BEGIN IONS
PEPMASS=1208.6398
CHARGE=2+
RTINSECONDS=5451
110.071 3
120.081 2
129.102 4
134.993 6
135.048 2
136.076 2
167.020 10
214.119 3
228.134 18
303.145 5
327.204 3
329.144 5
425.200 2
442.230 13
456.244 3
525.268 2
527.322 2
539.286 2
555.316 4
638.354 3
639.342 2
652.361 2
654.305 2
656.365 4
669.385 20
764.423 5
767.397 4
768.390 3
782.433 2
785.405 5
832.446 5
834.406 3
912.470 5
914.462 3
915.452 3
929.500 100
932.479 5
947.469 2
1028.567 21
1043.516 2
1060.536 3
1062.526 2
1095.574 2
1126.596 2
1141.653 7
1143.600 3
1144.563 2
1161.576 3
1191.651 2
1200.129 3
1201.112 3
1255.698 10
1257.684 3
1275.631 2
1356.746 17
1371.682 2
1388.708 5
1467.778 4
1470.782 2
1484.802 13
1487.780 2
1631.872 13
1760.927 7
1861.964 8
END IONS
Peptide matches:
1. LNVDLTEFQTNLVPYPRIHF, almost certain
Elemental formula: C113H170N28O31 | Theoretical neutral mass: 2415.2587 Da | Precursor error: +2.6 ppm | Explained intensity: 86% | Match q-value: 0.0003 | Observed mass: 2415.265 Da | Order not shown by the fragments: L1-N2, P16-I18, H19-F20
Fragment matches:
* 929.500 = y7+
* 1028.567 = y8+
* 669.385 = y5+
* 228.134 = b2+
* 1356.746 = y11+
* 1484.802 = y12+
* 1631.872 = y13+
* 442.230 = b4+
* 1255.698 = y10+
* 1861.964 = y15+
* 1760.927 = y14+
* 1141.653 = y9+
* 303.145 = y2+
* 932.479 = b8+
* 1388.708 = b12+
* 785.405 = b7+
* 764.423 = int PYPRIH
* 832.446 = y6+
* 329.144 = int NVD
* 912.470 = y7-NH3+
* 1467.778 = y12-NH3+
* 555.316 = b5+
* 767.397 = b7-H2O+
* 656.365 = b6+
* 1200.129 = p-NH3++
* 110.071 = imm. H
* 638.354 = b6-H2O+
* 1161.576 = b10+
* 327.204 = b3+
* 214.119 = int NV
* 915.452 = b8-NH3+
* 1060.536 = b9+
* 914.462 = b8-H2O+
* 136.076 = imm. Y
* 527.322 = a5+
* 120.081 = imm. F
* 425.200 = b4-NH3+
* 1487.780 = b13+
* 1275.631 = b11+
* 1371.682 = b12-NH3+
* 1144.563 = b10-NH3+
* 639.342 = b6-NH3+
* 652.361 = y5-NH3+
* 1043.516 = b9-NH3+

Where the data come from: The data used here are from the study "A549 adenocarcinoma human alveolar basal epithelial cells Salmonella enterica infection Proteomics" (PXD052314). Species in the dataset: Escherichia coli and Homo sapiens. Conditions of this sample: strain: A549; material: cells. Data were acquired on peptides that had not been treated with a protease. The instrument in this experiment was Orbitrap Exploris 480; ions were fragmented by HCD.